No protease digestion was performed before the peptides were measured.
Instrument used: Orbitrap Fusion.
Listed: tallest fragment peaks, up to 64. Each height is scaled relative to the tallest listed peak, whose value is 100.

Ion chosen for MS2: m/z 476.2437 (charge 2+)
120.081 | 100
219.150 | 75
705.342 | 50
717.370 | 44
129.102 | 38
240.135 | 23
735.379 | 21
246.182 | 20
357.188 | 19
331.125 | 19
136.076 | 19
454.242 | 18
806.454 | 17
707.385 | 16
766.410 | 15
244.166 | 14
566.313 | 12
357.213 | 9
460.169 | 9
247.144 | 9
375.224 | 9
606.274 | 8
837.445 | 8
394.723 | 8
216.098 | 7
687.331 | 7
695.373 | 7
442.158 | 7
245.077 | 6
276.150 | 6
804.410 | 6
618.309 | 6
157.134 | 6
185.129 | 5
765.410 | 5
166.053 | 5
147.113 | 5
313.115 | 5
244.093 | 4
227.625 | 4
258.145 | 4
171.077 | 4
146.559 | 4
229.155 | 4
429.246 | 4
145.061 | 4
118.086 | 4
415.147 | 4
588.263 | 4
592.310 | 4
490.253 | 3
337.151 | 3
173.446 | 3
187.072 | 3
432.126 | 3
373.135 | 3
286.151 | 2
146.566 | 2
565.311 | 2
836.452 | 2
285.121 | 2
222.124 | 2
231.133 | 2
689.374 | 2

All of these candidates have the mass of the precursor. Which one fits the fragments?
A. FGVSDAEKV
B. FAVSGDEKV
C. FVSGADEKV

It's C: FVSGADEKV. Matched fragment ions of the b and y series: 4 for A, 5 for B and 8 for C.

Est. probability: 0.99
Identified fragments:
- 120.081: imm. F
- 219.150: a2
- 705.342: y7
- 240.135: internal EK-H2O
- 246.182: y2
- 331.125: internal SGAD
- 357.213: y3-H2O
- 247.144: b2
- 375.224: y3
- 216.098: internal SGA
- 687.331: y7-H2O
- 245.077: internal DE
- 804.410: y8
- 618.309: y6
- 244.093: internal GAD
- 258.145: internal EK
- 229.155: y2-NH3
- 145.061: internal SG
- 118.086: y1
- 490.253: y4
- 187.072: internal AD
- 373.135: internal GADE